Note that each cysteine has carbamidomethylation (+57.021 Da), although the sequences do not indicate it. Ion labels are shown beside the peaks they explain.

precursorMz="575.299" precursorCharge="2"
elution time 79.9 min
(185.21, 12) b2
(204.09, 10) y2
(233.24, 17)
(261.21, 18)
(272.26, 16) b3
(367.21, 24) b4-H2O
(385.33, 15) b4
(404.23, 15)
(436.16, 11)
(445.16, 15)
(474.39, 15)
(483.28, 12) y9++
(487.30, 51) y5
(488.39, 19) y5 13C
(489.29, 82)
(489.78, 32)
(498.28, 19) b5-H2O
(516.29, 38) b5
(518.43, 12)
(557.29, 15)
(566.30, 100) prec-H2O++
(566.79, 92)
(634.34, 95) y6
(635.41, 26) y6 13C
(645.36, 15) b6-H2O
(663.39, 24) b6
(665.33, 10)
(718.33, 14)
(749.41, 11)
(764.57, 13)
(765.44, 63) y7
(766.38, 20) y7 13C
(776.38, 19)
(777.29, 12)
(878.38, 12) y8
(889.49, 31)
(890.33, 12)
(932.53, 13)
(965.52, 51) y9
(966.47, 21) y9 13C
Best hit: LASLMFPADGK (prob. 99%)
PTMs: none
Formula: C52H84N12O15S
Backbone bonds with an ion: 6 of 10
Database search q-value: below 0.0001
Order not shown by the fragments: L1-A2, P7-D9, G10-K11

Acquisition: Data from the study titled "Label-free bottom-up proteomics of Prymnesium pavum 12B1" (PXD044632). The sample comes from Prymnesium parvum. Conditions of this sample: strain: 12B1; material: lyophilized cell pellet; extract: tryptic peptides (urea/SDS lysate). Digestion was done with trypsin. MS2 spectra: CID, acquired on Orbitrap Fusion. Fragments were measured at unit resolution, so match them within 0.5 m/z.